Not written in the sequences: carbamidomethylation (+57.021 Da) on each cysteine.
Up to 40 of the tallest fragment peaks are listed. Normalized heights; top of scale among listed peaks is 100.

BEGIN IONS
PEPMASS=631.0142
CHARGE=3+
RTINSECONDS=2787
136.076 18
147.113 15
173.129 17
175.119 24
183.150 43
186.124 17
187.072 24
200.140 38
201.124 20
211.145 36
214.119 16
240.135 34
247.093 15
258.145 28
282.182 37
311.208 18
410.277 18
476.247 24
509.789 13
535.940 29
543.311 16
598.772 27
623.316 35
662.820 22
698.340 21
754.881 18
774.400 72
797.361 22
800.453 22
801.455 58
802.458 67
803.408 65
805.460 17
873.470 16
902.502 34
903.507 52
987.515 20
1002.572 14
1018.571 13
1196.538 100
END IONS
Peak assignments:
  147.113 y1
  509.789 b9++
  774.400 y7
  805.460 b7
  873.470 y8
  987.515 y9
  1018.571 b9
Putative IDs: {"IKHPSEIVNVGDEINVK": "90%"}
Modifications: none
Calculated mass: 1890.0211 Da
Bonds covered: 5 of 16
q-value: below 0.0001
Neutral mass: 1890.021 Da

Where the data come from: enzyme=trypsin. Fragmentation: HCD; instrument: Q Exactive HF-X.